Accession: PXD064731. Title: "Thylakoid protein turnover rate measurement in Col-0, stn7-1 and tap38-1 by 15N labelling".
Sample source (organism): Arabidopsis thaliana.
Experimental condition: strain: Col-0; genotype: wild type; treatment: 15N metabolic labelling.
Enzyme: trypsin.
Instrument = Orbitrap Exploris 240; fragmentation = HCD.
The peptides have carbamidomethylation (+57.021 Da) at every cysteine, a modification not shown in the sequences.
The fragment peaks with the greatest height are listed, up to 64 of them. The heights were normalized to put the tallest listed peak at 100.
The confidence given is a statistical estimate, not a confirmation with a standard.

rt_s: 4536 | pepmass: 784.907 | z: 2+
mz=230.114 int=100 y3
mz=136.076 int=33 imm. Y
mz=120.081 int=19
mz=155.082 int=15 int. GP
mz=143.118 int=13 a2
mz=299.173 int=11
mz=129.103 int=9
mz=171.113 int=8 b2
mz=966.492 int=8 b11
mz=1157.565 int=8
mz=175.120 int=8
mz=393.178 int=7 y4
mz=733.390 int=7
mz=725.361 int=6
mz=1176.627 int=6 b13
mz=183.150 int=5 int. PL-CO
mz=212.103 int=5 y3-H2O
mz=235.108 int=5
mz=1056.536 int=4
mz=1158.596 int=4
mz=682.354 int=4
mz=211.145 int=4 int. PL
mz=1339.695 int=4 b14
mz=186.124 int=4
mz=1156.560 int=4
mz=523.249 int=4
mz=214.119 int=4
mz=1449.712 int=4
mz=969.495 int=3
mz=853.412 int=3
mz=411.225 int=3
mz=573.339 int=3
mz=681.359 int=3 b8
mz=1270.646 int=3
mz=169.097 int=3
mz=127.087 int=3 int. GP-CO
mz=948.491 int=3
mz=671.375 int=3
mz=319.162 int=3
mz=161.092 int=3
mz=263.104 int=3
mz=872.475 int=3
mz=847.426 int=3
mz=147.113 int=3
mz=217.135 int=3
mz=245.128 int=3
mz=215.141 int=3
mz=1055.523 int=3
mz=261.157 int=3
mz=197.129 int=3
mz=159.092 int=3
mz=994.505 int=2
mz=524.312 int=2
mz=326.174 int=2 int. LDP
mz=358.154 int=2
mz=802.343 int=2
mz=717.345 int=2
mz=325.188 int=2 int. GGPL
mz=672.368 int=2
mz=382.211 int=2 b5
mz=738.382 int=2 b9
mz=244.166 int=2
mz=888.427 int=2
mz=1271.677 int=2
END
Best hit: IGGGPLGEGLDPLYPGG (highly likely)
Molecular formula: C71H109N17O23
Matched intensity: 55%
Backbone bonds with an ion: 7 of 16
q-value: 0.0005
Specificity: one end was not made by the enzyme
Residues whose order the peaks leave open: I1-G2, G3-P5, L6-E8, L10-D11, P12-L13, P15-G17